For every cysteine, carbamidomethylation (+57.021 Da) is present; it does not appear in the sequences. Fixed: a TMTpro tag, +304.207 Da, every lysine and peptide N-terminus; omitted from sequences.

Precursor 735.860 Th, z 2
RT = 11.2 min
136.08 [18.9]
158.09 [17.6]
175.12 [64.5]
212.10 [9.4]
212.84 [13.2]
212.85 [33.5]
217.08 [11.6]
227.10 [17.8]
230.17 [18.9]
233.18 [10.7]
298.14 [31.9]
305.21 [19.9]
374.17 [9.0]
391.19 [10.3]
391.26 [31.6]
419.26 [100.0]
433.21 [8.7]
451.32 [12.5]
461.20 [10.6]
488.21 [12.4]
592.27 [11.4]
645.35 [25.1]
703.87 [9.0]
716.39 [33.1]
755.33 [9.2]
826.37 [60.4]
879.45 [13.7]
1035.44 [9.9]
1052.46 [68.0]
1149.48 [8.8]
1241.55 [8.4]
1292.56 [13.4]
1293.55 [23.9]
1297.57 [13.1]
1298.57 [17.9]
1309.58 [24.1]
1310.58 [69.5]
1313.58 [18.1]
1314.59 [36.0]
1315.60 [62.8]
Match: NPEAYSNSER
Assignment confidence: 99%
Calculated mass: 1469.7071 Da
Bond coverage: 6 of 9
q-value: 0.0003
From protein: Xylulose kinase (Xylb, Q3MIF4)
Location: 183-192
Measured neutral mass: 1469.705 Da
Fragment assignments:
419.26  b1
1052.46  y9
175.12  y1
826.37  y7
716.39  b4
298.14  PEA internal
391.26  a1
645.35  b3
305.21  whole tag
136.08  imm. Y
227.10  PE internal
158.09  y1-NH3
879.45  b5
488.21  y4-NH3
217.08  SE internal
592.27  y5
461.20  PEAY internal
391.19  y3
1035.44  y9-NH3
755.33  y6
374.17  y3-NH3

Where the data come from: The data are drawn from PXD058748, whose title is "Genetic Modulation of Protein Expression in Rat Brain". The specimen is from Rattus norvegicus. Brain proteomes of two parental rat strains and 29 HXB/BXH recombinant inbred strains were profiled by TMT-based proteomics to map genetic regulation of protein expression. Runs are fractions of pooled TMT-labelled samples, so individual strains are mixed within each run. The proteins underwent trypsin digestion. Precursors were fragmented using HCD; instrument: Orbitrap Fusion.